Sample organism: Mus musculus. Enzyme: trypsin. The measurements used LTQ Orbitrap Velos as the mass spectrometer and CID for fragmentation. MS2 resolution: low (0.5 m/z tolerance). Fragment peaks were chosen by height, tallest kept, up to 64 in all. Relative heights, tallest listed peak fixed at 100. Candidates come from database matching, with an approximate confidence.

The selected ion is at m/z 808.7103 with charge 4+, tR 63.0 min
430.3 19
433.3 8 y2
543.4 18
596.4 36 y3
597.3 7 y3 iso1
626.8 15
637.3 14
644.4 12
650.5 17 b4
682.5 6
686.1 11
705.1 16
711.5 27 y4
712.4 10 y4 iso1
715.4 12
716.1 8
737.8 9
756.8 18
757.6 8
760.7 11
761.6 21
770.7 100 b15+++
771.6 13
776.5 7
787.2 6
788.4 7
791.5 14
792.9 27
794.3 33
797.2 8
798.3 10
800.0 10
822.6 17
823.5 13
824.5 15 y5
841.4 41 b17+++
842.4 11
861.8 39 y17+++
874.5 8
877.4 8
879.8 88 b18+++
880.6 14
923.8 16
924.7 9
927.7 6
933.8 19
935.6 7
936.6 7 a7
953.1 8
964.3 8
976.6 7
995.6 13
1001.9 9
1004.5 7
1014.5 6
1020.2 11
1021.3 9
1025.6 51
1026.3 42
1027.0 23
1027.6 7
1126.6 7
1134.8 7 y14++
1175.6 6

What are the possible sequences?
(+229.16)-GTFDNAETK(+229.16)K(+229.16)EFGPVVIDYGK(+229.16)
Probability: 0.99

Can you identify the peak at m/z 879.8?
It is b18+++ at m/z 879.8: the first 18 residues (GTFDNAETKKEFGPVVID), charge 3+.